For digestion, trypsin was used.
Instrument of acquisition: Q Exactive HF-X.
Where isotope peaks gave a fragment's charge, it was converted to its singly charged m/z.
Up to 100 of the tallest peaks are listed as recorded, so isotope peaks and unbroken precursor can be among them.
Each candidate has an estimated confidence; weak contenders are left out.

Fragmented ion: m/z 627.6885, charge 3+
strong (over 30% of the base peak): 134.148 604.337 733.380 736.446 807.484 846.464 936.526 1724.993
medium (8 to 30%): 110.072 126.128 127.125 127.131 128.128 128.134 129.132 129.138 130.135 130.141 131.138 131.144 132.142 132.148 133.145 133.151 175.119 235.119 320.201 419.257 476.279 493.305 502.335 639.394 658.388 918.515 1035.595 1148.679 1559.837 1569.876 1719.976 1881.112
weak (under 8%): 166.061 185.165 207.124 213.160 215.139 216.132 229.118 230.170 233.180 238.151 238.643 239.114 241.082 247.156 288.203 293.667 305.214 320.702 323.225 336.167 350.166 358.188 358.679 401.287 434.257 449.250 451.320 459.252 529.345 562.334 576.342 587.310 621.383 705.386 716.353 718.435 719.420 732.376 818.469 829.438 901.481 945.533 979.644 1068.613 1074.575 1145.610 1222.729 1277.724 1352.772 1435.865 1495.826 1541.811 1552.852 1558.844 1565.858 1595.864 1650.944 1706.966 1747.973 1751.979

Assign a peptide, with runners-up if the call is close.
(tmtpro)-NGQELVEAPHTLIR
Probability: 99%

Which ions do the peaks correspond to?
- 110.072: H immonium
- 126.128: reporter ion
- 127.125: reporter ion
- 127.131: reporter ion
- 128.128: reporter ion
- 128.134: reporter ion
- 129.132: reporter ion
- 129.138: reporter ion
- 130.135: reporter ion
- 130.141: reporter ion
- 131.138: reporter ion
- 131.144: reporter ion
- 132.142: reporter ion
- 132.148: reporter ion
- 133.145: reporter ion
- 133.151: reporter ion
- 134.148: reporter ion
- 175.119: y1
- 185.165: int(LV-CO)
- 207.124: int(PH-CO)
- 213.160: int(LV)
- 215.139: int(TL)
- 229.118: int(VE)
- 235.119: int(PH)
- 239.114: int(HT)
- 288.203: y2
- 305.214: tag ion
- 320.201: y5++
- 320.702: y5++ 13C
- 336.167: int(PHT)
- 401.287: y3
- 419.257: b1
- 449.250: int(PHTL)
- 459.252: b2-NH3
- 476.279: b2
- 502.335: y4
- 562.334: int(PHTLI)
- 576.342: a3
- 587.310: b3-NH3
- 604.337: b3
- 621.383: y5-H2O
- 639.394: y5
- 705.386: a4
- 716.353: b4-NH3
- 718.435: y6-H2O
- 719.420: y6-NH3
- 732.376: b11-NH3++
- 733.380: b4
- 736.446: y6
- 807.484: y7
- 818.469: a5
- 829.438: b5-NH3
- 846.464: b5
- 918.515: y8-H2O
- 936.526: y8
- 945.533: b6
- 1035.595: y9
- 1074.575: b7
- 1145.610: b8
- 1148.679: y10
- 1277.724: y11

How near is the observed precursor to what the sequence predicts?
Referenced to the computed m/z of 627.6886, the error is -0.2 ppm.

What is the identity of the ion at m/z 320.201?
mz=320.201; ion=y5++; description=the last 5 residues (HTLIR), charge 2+